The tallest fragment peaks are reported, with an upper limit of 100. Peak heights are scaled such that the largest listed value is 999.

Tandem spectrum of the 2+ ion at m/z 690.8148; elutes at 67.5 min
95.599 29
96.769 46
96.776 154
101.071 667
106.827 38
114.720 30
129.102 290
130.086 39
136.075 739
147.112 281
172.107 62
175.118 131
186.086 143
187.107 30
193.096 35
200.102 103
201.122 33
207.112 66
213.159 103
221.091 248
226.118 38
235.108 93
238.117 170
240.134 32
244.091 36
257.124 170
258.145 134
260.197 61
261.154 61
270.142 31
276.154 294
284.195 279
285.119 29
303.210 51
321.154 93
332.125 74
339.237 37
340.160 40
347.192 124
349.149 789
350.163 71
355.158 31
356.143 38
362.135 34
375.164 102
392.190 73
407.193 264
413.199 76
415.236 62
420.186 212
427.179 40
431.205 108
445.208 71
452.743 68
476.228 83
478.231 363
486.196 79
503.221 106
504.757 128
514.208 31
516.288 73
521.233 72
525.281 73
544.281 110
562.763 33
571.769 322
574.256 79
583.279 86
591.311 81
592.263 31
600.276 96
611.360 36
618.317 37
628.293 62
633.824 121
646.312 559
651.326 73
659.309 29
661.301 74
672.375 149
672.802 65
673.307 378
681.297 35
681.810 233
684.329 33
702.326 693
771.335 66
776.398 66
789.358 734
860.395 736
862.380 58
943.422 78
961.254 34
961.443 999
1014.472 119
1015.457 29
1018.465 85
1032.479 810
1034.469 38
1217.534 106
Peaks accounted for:
y1 +K 147.112
y2 +E 276.154
y3 +A 347.192
y4 +E 476.228
y6 +PE 702.326
y7 +S 789.358
y8 +A 860.395
y9 +T 961.443
y10 +A 1032.479
b2 +YG 221.091
b3 +Q 349.149
b4 +A 420.186
b5 +T 521.233
y1-H2O 129.102
y1-NH3 130.086
y2-H2O 258.145
y10-H2O 1014.472
y10-NH3 1015.457
y11-H2O^2+ 571.769
y12-H2O^2+ 600.276
b3-NH3 332.125
b5-H2O 503.221
b6-H2O 574.256
a2 193.096
a3 321.154
a4 392.190
prec-H2O^2+ 681.810
internal QA-CO 172.107
internal GQ 186.086
internal QA 200.102
internal GQA 257.124
internal PEE 356.143
internal PEEA 427.179
Imm-Q 101.071
Imm-Y 136.075
Proposed sequence: YGQATASPEEAEK
Confidence in the match: 99%
Modified residues: none | Molecular formula: C58H89N15O24 | Theoretical neutral mass: 1379.6205 Da | Mass error: -3.9 ppm | Bond coverage: 10 of 12 | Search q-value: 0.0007 | Order not shown by the fragments: Y1-G2, P8-E9

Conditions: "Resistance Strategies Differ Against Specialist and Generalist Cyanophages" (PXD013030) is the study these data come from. Sample details: organism: Synechococcus; treatment: cyanophage infection. Enzymatic digestion was performed using trypsin. Setup: Q Exactive, HCD.